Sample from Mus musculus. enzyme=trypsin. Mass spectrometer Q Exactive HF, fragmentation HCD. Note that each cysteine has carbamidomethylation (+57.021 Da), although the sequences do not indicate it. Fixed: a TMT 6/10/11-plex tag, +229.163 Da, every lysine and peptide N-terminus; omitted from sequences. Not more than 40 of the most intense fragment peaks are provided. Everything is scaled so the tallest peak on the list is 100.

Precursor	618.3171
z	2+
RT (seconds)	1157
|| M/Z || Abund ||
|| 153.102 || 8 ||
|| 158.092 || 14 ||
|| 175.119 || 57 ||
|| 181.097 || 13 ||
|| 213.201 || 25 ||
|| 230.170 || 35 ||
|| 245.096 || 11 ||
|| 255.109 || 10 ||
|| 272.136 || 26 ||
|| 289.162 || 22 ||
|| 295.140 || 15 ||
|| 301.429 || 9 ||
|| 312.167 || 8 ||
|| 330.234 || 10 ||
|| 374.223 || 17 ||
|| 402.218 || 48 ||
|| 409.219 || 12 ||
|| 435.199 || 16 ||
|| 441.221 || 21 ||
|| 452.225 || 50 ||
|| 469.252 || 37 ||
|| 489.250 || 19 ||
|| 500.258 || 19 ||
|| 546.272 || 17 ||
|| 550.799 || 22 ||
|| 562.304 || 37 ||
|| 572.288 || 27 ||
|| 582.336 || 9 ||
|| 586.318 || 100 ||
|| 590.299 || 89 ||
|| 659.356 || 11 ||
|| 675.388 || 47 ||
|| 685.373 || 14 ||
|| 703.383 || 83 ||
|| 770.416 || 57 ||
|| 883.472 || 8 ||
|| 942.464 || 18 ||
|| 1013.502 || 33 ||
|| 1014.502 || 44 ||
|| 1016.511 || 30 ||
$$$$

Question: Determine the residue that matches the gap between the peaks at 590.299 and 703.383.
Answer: The observed gap, 113.084, agrees with the residue mass of leucine or isoleucine (L/I), 113.084.

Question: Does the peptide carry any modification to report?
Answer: Yes (oxidation on M7).

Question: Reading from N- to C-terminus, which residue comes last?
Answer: It is arginine (R).

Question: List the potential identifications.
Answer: GDSTLPM(+15.99)NR, very strong

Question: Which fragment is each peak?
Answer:
y1	175.119
y2	289.162
b2	402.218
b3	489.250
b4	590.299
b5	703.383
y1-NH3	158.092
y2-NH3	272.136
y4-CH4SO	469.252
y5-CH4SO	582.336
y7-CH4SO	770.416
b4-H2O	572.288
b5-H2O	685.373
b7-CH4SO	883.472
a2	374.223
a4	562.304
a5	675.388
precursor-CH4SO^2	586.318
whole tag	230.170

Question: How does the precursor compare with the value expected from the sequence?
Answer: Calculated m/z 618.3162 implies an error of +1.4 ppm.

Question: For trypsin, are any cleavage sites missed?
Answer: No.

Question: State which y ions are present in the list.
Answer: y1 and y2.